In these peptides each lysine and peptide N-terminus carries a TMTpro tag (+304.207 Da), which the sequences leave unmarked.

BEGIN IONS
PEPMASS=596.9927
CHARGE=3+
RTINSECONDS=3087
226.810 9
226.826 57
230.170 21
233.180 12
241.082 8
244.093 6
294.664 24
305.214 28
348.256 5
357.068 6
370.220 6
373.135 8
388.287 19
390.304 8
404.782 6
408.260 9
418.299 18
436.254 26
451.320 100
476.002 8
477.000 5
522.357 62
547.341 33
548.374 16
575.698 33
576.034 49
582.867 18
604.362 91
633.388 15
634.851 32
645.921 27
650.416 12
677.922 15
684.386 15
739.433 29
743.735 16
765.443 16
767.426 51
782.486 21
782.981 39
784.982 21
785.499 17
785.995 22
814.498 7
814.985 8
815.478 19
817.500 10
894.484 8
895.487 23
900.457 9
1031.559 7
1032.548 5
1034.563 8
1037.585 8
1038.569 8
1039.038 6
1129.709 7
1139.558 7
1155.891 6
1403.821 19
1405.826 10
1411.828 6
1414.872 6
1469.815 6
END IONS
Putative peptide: LEGYQEDQAK [very strong]
Explained intensity: 41%
Bonds covered: 9 of 9
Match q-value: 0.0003
Order taken from the database: none
Fragment annotation:
ion	m/z
tag ion	305.214
int(QED)	373.135
a1+	390.304
b1+	418.299
y1+	451.320
y2+	522.357
b2+	547.341
b3+	604.362
y3-NH3+	633.388
y3+	650.416
a4+	739.433
y4+	765.443
b4+	767.426
y5+	894.484
b5+	895.487
b7+	1139.558

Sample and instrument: Proteins were proteolysed with trypsin. Which instrument? Orbitrap Fusion Lumos.